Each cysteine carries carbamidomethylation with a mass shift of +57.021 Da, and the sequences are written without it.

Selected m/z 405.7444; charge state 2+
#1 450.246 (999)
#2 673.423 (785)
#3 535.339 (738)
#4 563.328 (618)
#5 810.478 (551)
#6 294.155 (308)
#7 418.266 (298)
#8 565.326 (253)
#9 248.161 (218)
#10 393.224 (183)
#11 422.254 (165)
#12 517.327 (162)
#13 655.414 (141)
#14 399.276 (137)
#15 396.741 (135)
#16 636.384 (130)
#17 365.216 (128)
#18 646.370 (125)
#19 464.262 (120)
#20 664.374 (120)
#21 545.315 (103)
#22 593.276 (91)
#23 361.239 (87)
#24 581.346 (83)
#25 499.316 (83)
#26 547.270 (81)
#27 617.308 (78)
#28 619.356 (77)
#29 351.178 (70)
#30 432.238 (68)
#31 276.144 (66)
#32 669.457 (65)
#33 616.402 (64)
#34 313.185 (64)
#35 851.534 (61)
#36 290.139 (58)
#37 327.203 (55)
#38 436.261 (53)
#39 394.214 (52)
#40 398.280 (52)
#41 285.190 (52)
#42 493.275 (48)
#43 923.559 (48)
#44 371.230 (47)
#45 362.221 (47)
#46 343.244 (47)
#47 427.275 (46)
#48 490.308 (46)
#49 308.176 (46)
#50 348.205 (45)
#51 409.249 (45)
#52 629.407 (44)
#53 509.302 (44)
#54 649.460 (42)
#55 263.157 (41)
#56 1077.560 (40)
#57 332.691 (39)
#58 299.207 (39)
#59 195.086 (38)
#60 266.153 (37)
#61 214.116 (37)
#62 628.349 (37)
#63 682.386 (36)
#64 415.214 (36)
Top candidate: HGVVGLTK
Confidence: very strong
Other contenders: none close
Monoisotopic mass: 809.4759 Da
Mass error: -2.1 ppm
Cleavages seen: 7 of 7
Neutral mass: 809.474 Da
Residues whose order the peaks leave open: none
Fragment annotation: 248.161 = y2; 361.239 = y3; 418.266 = y4; 517.327 = y5; 616.402 = y6; 673.423 = y7; 195.086 = b2; 294.155 = b3; 393.224 = b4; 450.246 = b5; 563.328 = b6; 664.374 = b7; 332.691 = b7 2+; 499.316 = y5-H2O; 655.414 = y7-H2O; 276.144 = b3-H2O; 432.238 = b5-H2O; 545.315 = b6-H2O; 646.370 = b7-H2O; 636.384 = a7; 396.741 = precursor-H2O 2+; 810.478 = precursor; 313.185 = int. GVVG; 371.230 = int. VGLT

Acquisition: The sample analysed here came from Flavobacterium johnsoniae. The peptides come from proteins digested with trypsin. Note that the instrument was timsTOF Pro.